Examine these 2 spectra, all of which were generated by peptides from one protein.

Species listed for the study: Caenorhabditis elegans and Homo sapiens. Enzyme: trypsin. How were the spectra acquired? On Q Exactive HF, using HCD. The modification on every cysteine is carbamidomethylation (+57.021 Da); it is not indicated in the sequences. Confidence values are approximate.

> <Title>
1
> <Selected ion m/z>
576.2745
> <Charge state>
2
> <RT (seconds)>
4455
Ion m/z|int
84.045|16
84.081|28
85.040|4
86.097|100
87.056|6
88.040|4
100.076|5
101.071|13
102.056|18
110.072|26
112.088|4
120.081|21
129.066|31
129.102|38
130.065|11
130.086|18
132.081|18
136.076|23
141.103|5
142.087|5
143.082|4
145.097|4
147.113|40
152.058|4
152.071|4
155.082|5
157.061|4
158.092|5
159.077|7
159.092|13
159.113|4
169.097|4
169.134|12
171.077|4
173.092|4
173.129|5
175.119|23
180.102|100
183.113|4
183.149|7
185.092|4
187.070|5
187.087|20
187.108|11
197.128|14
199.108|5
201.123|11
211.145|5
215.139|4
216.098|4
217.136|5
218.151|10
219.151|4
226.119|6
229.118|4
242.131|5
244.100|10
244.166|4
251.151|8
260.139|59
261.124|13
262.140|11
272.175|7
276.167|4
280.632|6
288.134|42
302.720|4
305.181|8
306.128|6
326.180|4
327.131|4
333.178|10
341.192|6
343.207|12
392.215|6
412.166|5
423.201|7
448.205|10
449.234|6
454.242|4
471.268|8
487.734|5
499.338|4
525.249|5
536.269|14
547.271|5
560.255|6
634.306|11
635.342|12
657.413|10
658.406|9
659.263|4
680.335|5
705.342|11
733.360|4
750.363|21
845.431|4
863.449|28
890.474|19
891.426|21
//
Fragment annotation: 147.113 = y1 +K | 262.140 = y2 +D | 333.178 = y3 +A | 448.205 = y4 +D | 547.271 = y5 +V | 634.306 = y6 +S | 705.342 = y7 +A | 891.426 = y8 +W | 261.124 = b2 +IM[+15.9949] | 129.102 = y1-H2O | 130.086 = y1-NH3 | 197.128 = b2-CH4SO | 454.242 = b4-CH4SO | 84.081 = immonium K-NH3 | 86.097 = immonium L/I | 88.040 = immonium D | 159.092 = immonium W
Ranked matches:
* IM[+15.9949]WASVDADK, probability 99%
Probable co-eluting peptide: TWIDVSGSSAK, 2+, precursor 575.79. Ions: 218.151 = y2 | 288.134 = b2 | 305.181 = y3 | 392.215 = y4 | 449.234 = y5 | 536.269 = y6 | 750.363 = y8 | 863.449 = y9

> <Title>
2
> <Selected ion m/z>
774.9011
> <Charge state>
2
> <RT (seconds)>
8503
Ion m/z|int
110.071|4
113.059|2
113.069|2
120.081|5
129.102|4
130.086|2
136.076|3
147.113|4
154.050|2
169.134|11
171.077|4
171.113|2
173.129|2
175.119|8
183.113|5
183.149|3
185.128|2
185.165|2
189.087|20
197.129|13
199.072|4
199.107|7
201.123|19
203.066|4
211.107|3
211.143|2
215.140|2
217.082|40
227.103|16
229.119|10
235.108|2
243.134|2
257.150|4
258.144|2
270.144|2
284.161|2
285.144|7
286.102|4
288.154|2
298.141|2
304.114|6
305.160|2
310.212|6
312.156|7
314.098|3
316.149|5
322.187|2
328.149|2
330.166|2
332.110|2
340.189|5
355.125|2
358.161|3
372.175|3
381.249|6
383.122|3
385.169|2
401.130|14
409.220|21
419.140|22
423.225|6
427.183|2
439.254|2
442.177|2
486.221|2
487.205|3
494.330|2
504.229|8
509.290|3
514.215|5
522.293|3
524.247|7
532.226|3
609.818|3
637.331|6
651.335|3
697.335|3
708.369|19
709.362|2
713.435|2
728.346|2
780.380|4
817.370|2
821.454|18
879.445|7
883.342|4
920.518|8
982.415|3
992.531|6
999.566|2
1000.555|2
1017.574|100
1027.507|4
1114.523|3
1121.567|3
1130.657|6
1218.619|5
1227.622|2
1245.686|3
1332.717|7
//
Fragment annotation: 175.119 = y1 +R | 322.187 = y2 +F | 409.220 = y3 +S | 524.247 = y4 +D | 637.331 = y5 +I | 708.369 = y6 +A | 821.454 = y7 +I | 920.518 = y8 +V | 1017.574 = y9 +P | 509.290 = y9^2 | 1130.657 = y10 +L | 1245.686 = y11 +D | 1332.717 = y12 +S | 217.082 = b2 +SE | 304.114 = b3 +S | 419.140 = b4 +D | 532.226 = b5 +L | 728.346 = b7 +PV | 1227.622 = b12 | 305.160 = y2-NH3 | 999.566 = y9-H2O | 1000.555 = y9-NH3 | 199.072 = b2-H2O | 286.102 = b3-H2O | 401.130 = b4-H2O | 514.215 = b5-H2O | 189.087 = a2 | 504.229 = a5 | 169.134 = int PV-CO | 183.149 = int LP-CO | 185.128 = int IA | 197.129 = int PV | 201.123 = int DL-CO | 203.066 = int SD | 211.143 = int LP | 229.119 = int DL | 235.108 = int SF | 298.141 = int SDL-H2O | 310.212 = int LPV | 314.098 = int ESD-H2O | 316.149 = int SDL | 332.110 = int ESD | 381.249 = int PVIA | 120.081 = immonium F
Ranked matches:
* SESDLPVIAIDSFR, probability 99%

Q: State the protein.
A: Thioredoxin domain-containing protein (erp-44.1, Q304D5, Caenorhabditis elegans).

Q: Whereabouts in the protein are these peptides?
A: IMWASVDADK (89-98), SESDLPVIAIDSFR (325-338).

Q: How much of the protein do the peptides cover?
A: 6% (24 of 411 residues).